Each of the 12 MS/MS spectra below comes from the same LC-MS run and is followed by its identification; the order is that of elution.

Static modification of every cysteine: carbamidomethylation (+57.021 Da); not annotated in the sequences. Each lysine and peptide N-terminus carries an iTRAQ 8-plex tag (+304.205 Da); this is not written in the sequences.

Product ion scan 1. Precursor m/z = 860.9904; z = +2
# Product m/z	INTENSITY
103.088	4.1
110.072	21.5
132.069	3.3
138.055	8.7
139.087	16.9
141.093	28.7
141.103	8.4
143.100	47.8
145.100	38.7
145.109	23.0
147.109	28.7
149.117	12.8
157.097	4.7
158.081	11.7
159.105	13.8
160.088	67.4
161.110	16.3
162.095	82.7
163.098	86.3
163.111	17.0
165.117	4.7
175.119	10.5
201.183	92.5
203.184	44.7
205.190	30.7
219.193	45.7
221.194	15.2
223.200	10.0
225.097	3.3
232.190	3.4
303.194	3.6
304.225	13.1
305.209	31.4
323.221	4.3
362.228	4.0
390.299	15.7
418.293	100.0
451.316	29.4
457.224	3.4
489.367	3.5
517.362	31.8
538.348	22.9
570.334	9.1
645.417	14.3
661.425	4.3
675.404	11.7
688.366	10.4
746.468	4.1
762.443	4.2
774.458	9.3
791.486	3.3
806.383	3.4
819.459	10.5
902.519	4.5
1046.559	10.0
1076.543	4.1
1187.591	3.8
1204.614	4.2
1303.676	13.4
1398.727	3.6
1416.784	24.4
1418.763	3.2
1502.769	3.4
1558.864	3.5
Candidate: LVQEQGSHSK (prob. 99%)
Theoretical neutral mass: 1719.9729 Da | From protein: Myosin-10 (MYH10, P35580) | Taxon: Homo sapiens | Precursor neutral mass: 1719.966 Da | Residues whose order the peaks leave open: none
Labelled peaks:
451.316 → y1
538.348 → y2
675.404 → y3
762.443 → y4
819.459 → y5
1076.543 → y7
1204.614 → y8
1303.676 → y9
418.293 → b1
517.362 → b2
645.417 → b3
774.458 → b4
902.519 → b5
1046.559 → b7
1187.591 → y8-NH3
390.299 → a1
489.367 → a2
746.468 → a4
110.072 → H immonium
305.209 → whole tag

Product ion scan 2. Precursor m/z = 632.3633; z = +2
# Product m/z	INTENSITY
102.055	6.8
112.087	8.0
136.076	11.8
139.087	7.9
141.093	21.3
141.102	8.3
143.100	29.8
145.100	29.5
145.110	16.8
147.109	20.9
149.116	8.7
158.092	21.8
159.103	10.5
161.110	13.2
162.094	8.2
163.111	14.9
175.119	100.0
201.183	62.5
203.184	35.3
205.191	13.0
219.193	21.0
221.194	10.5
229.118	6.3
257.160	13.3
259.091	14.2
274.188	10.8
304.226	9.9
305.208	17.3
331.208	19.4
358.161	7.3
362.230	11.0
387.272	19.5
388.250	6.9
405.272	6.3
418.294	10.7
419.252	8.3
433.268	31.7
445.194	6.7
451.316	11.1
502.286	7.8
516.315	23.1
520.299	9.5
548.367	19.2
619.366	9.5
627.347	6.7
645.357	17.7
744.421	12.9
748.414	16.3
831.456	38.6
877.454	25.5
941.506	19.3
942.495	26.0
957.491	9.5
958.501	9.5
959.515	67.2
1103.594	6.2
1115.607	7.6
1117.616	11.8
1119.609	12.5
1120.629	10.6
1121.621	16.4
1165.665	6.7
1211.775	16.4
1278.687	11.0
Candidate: QSVEEIVR (prob. 99%)
Theoretical neutral mass: 1262.7137 Da | From protein: Phosphoglucomutase-like protein 5 (PGM5, Q15124) | Taxon: Homo sapiens | Precursor neutral mass: 1262.712 Da | Residues whose order the peaks leave open: none
Labelled peaks:
175.119 → y1
274.188 → y2
387.272 → y3
516.315 → y4
645.357 → y5
744.421 → y6
831.456 → y7
433.268 → b1
520.299 → b2
619.366 → b3
748.414 → b4
877.454 → b5
158.092 → y1-NH3
257.160 → y2-NH3
627.347 → y5-H2O
502.286 → b2-H2O
405.272 → a1
358.161 → int. VEE
445.194 → int. SVEE
102.055 → E immonium
112.087 → R-NH3 immonium

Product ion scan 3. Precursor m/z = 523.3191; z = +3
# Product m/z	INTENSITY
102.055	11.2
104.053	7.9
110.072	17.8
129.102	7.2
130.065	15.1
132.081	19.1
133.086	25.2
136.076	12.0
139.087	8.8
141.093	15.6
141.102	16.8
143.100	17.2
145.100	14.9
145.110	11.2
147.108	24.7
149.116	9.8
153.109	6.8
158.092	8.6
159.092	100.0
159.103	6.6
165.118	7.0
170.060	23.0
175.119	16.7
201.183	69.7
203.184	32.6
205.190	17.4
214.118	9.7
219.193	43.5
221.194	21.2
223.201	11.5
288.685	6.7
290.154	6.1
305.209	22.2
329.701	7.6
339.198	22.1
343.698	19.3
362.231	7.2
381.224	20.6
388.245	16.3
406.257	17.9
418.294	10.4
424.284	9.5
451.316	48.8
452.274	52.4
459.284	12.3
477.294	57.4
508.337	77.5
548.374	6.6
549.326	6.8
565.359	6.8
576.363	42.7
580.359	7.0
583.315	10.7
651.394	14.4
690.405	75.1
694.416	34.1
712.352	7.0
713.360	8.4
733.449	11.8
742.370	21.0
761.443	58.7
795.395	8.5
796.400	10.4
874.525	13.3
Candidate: TAVNALWGK (prob. 99%)
Theoretical neutral mass: 1566.9343 Da | From protein: Hemoglobin subunit delta (HBD, P02042) | Taxon: Homo sapiens | Precursor neutral mass: 1566.935 Da | Residues whose order the peaks leave open: none
Labelled peaks:
451.316 → y1
508.337 → y2
694.416 → y3
406.257 → b1
477.294 → b2
576.363 → b3
690.405 → b4
761.443 → b5
874.525 → b6
339.198 → y3-NH3(2+)
459.284 → b2-H2O
548.374 → a3
733.449 → a5
214.118 → int. VN
159.092 → W immonium
305.209 → whole tag

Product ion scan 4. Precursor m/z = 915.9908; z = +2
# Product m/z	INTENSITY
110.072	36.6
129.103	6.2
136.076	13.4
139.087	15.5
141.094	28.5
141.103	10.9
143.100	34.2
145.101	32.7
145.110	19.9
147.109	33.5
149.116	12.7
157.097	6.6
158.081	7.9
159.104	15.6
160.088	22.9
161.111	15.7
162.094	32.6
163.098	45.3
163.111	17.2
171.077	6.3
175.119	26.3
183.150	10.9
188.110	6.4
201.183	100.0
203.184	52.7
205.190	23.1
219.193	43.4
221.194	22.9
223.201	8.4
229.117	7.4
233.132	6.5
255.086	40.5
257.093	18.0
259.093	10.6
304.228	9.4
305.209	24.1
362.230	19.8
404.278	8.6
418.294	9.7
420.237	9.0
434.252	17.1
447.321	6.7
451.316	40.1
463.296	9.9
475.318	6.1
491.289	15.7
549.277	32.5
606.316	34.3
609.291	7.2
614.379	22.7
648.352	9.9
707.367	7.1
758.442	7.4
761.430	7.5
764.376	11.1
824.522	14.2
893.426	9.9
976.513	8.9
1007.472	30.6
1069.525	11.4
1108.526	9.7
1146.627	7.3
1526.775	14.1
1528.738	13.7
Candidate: WDTGENPIYK (prob. 99%)
Theoretical neutral mass: 1829.9773 Da | From protein: Integrin beta-1 (ITGB1, P05556) | Taxon: Homo sapiens | Precursor neutral mass: 1829.967 Da | Residues whose order the peaks leave open: P7-I8
Labelled peaks:
451.316 → y1
614.379 → y2
824.522 → y4
491.289 → b1
606.316 → b2
707.367 → b3
764.376 → b4
893.426 → b5
1007.472 → b6
463.296 → a1
136.076 → Y immonium
305.209 → whole tag

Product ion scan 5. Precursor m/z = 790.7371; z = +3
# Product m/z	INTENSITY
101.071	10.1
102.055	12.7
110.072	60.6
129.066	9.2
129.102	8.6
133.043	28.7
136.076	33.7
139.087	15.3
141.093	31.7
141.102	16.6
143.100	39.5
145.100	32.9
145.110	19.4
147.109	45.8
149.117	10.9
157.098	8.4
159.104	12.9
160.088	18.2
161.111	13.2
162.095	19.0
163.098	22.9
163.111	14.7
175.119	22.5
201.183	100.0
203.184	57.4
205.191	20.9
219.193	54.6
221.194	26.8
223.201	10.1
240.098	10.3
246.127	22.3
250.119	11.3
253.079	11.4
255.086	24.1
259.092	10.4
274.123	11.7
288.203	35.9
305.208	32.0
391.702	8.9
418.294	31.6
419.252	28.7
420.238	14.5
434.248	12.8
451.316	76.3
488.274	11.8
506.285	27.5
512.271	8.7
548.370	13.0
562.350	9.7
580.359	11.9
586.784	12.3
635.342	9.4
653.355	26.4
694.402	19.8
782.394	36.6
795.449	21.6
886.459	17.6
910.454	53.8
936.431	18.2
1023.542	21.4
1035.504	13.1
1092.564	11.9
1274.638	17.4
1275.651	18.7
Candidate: MEGGGAEVHAQLPSLEGDLR (prob. 90%)
Theoretical neutral mass: 2369.1952 Da | From protein: Neuroblast differentiation-associated protein AHNAK (AHNAK, Q09666) | Taxon: Homo sapiens | Precursor neutral mass: 2369.189 Da | Residues whose order the peaks leave open: M1-A6, A10-L12, P13-D18
Labelled peaks:
175.119 → y1
288.203 → y2
886.459 → y8
782.394 → y14(2+)
936.431 → b7
1035.504 → b8
586.784 → b9(2+)
101.071 → Q immonium
102.055 → E immonium
110.072 → H immonium
305.208 → whole tag

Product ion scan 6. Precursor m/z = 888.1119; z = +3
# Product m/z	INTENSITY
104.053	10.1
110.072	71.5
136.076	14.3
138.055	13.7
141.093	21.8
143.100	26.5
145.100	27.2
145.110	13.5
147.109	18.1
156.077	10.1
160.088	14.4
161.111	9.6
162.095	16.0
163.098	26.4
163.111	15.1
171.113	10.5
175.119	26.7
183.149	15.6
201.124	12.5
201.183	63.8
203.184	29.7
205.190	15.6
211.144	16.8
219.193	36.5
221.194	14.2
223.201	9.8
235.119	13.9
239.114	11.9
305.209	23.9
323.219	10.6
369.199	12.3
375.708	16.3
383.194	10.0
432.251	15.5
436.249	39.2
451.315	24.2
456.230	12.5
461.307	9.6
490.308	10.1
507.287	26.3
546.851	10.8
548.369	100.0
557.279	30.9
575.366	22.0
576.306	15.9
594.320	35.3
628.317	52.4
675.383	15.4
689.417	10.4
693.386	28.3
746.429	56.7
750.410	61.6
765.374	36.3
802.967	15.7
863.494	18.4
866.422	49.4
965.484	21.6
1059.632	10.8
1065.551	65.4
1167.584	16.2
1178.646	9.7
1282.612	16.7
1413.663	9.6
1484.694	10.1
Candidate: MASVGLSDIAMDTTVTHATSHGR (prob. 99%)
Theoretical neutral mass: 2661.3157 Da | From protein: Basement membrane-specific heparan sulfate proteoglycan core protein (HSPG2, P98160) | Taxon: Homo sapiens | Precursor neutral mass: 2661.314 Da | Residues whose order the peaks leave open: S7-D8, H21-G22
Labelled peaks:
175.119 → y1
369.199 → y3
456.230 → y4
557.279 → y5
628.317 → y6
765.374 → y7
383.194 → y7(2+)
866.422 → y8
965.484 → y9
1167.584 → y11
1282.612 → y12
1413.663 → y13
1484.694 → y14
436.249 → b1
507.287 → b2
594.320 → b3
693.386 → b4
750.410 → b5
863.494 → b6
1065.551 → b8
1178.646 → b9
576.306 → b3-H2O
675.383 → b4-H2O
171.113 → int. GL
201.124 → int. LS
239.114 → int. TH
104.053 → M immonium
110.072 → H immonium

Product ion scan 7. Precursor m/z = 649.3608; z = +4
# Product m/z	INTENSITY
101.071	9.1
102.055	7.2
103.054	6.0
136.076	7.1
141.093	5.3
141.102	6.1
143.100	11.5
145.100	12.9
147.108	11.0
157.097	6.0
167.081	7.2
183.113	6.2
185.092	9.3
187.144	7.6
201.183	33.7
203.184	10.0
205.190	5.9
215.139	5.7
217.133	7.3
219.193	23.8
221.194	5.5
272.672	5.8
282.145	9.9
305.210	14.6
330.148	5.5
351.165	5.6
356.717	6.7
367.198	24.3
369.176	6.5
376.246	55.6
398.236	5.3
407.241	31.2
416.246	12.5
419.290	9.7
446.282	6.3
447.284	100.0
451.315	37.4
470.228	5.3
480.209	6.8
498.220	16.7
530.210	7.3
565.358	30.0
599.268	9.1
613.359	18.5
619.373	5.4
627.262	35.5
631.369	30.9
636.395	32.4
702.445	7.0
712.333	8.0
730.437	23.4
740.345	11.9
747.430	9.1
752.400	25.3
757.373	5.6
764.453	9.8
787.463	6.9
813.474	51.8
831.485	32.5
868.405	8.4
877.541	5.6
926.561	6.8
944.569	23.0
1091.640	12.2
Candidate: AAPSVTLFPPSSEELQANK (prob. 99%)
Theoretical neutral mass: 2593.4213 Da | Precursor neutral mass: 2593.414 Da | Residues whose order the peaks leave open: P3-S4, P9-E14
Labelled peaks:
451.315 → y1
565.358 → y2
636.395 → y3
764.453 → y4
877.541 → y5
752.400 → y11(2+)
376.246 → b1
447.284 → b2
631.369 → b4
730.437 → b5
831.485 → b6
944.569 → b7
1091.640 → b8
619.373 → y3-NH3
747.430 → y4-NH3
613.359 → b4-H2O
813.474 → b6-H2O
926.561 → b7-H2O
419.290 → a2
702.445 → a5
157.097 → int. PS-CO
167.081 → int. PS-H2O
185.092 → int. PS
187.144 → int. TL-CO
215.139 → int. TL
282.145 → int. PPS
369.176 → int. PPSS
498.220 → int. PPSSE
530.210 → int. PSSEE
627.262 → int. PPSSEE
101.071 → Q immonium
102.055 → E immonium
305.210 → whole tag

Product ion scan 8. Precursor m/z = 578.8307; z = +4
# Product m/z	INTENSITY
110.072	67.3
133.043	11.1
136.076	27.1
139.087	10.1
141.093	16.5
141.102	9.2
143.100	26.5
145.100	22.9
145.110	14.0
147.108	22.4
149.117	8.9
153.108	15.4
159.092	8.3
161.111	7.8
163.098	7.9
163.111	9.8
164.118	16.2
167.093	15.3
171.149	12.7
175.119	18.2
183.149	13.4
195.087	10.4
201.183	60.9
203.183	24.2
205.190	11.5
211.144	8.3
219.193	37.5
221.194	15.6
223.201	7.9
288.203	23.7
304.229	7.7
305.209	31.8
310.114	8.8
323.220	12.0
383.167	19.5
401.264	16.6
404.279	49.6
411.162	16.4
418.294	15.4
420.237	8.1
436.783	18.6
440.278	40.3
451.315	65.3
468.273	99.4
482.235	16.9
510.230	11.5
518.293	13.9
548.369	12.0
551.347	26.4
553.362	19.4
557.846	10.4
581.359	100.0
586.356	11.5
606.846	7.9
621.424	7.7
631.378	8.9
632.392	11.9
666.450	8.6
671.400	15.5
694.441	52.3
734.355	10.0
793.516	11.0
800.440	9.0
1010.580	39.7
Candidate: YLIVVTDGHPLEGYK (prob. 99%)
Theoretical neutral mass: 2311.3037 Da | From protein: Collagen alpha-1(VI) chain (COL6A1, P12109) | Taxon: Homo sapiens | Precursor neutral mass: 2311.294 Da | Residues whose order the peaks leave open: V5-H9, P10-L11, G13-Y14
Labelled peaks:
451.315 → y1
671.400 → y3
800.440 → y4
1010.580 → y6
468.273 → b1
581.359 → b2
694.441 → b3
793.516 → b4
440.278 → a1
553.362 → a2
666.450 → a3
167.093 → int. GH-CO
183.149 → int. PL-CO
195.087 → int. GH
211.144 → int. PL
310.114 → int. DGH
411.162 → int. TDGH
110.072 → H immonium
136.076 → Y immonium
305.209 → whole tag

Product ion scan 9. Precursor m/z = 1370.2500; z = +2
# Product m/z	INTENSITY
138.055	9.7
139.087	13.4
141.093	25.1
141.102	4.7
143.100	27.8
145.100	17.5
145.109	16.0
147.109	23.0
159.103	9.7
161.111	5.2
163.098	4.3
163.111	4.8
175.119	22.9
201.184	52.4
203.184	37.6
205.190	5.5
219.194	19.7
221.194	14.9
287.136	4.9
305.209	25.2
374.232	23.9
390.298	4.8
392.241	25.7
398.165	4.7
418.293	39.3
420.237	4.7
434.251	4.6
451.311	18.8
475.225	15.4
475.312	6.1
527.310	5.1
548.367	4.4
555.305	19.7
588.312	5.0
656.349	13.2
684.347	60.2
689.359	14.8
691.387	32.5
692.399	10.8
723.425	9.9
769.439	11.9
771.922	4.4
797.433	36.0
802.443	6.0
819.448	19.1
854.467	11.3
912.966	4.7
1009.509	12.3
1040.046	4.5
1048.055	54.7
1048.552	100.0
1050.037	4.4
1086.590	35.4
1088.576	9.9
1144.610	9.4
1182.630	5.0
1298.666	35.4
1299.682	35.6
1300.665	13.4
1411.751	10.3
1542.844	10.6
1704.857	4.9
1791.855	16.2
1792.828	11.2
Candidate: LGTDQPLDQATISLQMGTNK (prob. 90%)
Theoretical neutral mass: 2738.4734 Da | From protein: Calponin-1 (CNN1, P51911) | Taxon: Homo sapiens | Precursor neutral mass: 2738.485 Da | Residues whose order the peaks leave open: T3-D4, P6-D8, Q9-I12, S13-Q15, G17-N19
Labelled peaks:
451.311 → y1
723.425 → y4
854.467 → y5
1182.630 → y8
418.293 → b1
475.312 → b2
691.387 → b4
819.448 → b5
1144.610 → b8
390.298 → a1
548.367 → a3
305.209 → whole tag

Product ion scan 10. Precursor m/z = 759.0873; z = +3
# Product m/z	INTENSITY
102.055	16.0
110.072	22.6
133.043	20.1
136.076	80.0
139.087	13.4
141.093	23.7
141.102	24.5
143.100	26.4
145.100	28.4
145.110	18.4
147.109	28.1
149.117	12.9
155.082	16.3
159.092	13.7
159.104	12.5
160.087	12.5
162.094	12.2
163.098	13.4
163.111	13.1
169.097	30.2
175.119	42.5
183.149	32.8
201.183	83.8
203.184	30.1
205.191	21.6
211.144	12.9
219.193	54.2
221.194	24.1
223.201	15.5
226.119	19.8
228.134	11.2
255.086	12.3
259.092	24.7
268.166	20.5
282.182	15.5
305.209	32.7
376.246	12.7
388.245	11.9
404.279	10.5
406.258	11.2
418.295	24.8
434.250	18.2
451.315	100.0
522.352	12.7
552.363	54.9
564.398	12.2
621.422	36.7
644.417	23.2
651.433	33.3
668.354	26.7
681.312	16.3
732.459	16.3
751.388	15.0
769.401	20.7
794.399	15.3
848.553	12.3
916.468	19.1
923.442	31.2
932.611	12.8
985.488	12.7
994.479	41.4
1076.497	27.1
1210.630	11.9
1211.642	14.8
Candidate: TFDTFCPLGPALVTK (prob. 99%)
Theoretical neutral mass: 2274.2543 Da | Precursor neutral mass: 2274.240 Da | Residues whose order the peaks leave open: F2-D3, P7-G9, P10-L12
Labelled peaks:
451.315 → y1
552.363 → y2
651.433 → y3
932.611 → y6
406.258 → b1
668.354 → b3
769.401 → b4
916.468 → b5
1076.497 → b6
751.388 → b4-H2O
226.119 → int. GPA
268.166 → int. PLG
282.182 → int. PAL
133.043 → C(cam) immonium
305.209 → whole tag

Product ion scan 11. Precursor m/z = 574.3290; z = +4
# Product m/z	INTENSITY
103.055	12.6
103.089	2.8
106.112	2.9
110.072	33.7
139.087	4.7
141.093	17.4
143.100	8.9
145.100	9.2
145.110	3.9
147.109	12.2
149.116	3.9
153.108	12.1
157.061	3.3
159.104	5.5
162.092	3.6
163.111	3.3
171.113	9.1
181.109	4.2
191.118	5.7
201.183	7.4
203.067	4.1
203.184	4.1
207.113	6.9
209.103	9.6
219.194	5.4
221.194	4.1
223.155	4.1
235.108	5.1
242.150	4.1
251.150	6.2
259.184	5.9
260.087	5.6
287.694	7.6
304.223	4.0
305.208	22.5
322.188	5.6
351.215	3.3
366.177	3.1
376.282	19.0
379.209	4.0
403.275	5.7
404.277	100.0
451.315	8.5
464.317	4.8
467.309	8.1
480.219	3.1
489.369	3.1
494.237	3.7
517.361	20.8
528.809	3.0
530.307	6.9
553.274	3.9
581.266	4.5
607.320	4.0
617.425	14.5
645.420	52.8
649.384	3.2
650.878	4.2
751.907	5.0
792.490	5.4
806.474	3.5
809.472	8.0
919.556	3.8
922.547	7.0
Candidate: LVGAHSPCYGRLEVK (prob. 90%)
Theoretical neutral mass: 2293.2826 Da | From protein: Scavenger receptor cysteine-rich type 1 protein M160 (CD163L1, Q9NR16) | Taxon: Homo sapiens | Precursor neutral mass: 2293.287 Da | Residues whose order the peaks leave open: L1-V2, G3-A4, H5-R11, L12-V14
Labelled peaks:
451.315 → y1
517.361 → b2
645.420 → b4
751.907 → b11(2+)
489.369 → a2
617.425 → a4
110.072 → H immonium

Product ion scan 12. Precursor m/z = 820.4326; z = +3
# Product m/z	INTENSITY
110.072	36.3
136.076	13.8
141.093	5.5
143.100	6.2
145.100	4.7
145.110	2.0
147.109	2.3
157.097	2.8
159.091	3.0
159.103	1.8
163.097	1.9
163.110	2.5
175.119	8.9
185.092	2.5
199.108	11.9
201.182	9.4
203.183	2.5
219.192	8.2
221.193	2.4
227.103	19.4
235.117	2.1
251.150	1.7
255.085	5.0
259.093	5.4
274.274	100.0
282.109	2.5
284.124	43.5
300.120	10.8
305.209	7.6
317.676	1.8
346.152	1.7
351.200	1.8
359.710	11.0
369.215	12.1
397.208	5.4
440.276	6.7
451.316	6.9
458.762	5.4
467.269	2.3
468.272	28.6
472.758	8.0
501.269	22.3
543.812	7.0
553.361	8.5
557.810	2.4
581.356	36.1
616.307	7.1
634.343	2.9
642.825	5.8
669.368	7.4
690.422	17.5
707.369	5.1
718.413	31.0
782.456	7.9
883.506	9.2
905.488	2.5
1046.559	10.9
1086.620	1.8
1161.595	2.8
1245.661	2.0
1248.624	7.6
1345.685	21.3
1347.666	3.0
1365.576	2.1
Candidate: YLHPEGLPSDYTISFLFR (prob. 99%)
Theoretical neutral mass: 2458.2840 Da | From protein: Collagen alpha-1(XIV) chain (COL14A1, Q05707) | Taxon: Homo sapiens | Precursor neutral mass: 2458.276 Da | Residues whose order the peaks leave open: P4-E5, S14-F17
Labelled peaks:
175.119 → y1
669.368 → y5
782.456 → y6
883.506 → y7
1046.559 → y8
1161.595 → y9
1248.624 → y10
1345.685 → y11
468.272 → b1
581.356 → b2
718.413 → b3
359.710 → b3(2+)
472.758 → b5(2+)
501.269 → b6(2+)
557.810 → b7(2+)
707.369 → b10(2+)
616.307 → y10-NH3(2+)
440.276 → a1
553.361 → a2
690.422 → a3
157.097 → int. PS-CO
185.092 → int. PS
199.108 → int. PE-CO
227.103 → int. PE
235.117 → int. HP
251.150 → int. LH
282.109 → int. PSD-H2O
284.124 → int. PEG
300.120 → int. PSD
397.208 → int. PEGL
110.072 → H immonium
136.076 → Y immonium
305.209 → whole tag

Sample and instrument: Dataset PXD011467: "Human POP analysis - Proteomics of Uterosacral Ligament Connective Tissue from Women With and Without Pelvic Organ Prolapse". Organism: Homo sapiens. Conditions of this sample: material: uterosacral ligament connective tissue. Proteolytic enzyme: trypsin. MS used: Q Exactive.